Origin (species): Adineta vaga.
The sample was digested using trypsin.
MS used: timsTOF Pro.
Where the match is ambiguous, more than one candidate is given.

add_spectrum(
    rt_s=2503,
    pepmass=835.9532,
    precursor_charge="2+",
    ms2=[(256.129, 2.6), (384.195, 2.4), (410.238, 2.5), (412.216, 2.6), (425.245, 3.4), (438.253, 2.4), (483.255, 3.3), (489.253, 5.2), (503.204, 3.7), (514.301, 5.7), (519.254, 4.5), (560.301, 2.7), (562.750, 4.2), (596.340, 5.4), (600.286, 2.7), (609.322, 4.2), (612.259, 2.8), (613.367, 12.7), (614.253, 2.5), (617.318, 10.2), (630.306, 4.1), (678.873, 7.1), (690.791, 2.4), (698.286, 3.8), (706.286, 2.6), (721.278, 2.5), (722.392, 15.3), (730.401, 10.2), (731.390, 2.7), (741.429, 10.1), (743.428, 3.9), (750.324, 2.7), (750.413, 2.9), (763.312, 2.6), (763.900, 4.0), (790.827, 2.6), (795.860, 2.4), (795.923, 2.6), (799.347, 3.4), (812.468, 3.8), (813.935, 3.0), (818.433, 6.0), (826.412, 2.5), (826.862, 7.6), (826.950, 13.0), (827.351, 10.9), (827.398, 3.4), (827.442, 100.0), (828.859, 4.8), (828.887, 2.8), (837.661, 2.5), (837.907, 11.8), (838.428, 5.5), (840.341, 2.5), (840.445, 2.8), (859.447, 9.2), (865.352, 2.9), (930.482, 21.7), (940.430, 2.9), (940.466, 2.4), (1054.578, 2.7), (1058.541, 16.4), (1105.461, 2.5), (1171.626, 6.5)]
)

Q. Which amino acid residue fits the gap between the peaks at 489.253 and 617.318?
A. The gap equals 128.065 and corresponds to glutamine (Q), which has a residue mass of 128.059.

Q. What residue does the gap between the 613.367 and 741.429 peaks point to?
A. Difference 128.062, in line with glutamine (Q) (residue mass 128.059).

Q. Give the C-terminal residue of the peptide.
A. Arginine, symbol R.

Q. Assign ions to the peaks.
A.
ion	m/z
y3 +QWR	489.25
y4 +Q	617.32
y5 +I	730.40
y6 +E	859.45
y7 +A	930.48
y8 +Q	1058.54
y9 +L	1171.63
y10(2+) +K(cam)	678.87
y11(2+) +S	722.39
b5	613.37
b6 +Q	741.43
b7 +A	812.47
y4-NH3	600.29
b4-NH3	483.26
b5-NH3	596.34
prec-H2O(2+)	826.95
prec-NH3(2+)	827.44
int(SK(cam)LQ)	514.30

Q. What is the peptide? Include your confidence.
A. QVSK(cam)LQAEIQQWR 90%

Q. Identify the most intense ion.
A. At m/z 827.442: prec-NH3(2+), corresponding to the whole peptide after loss of ammonia.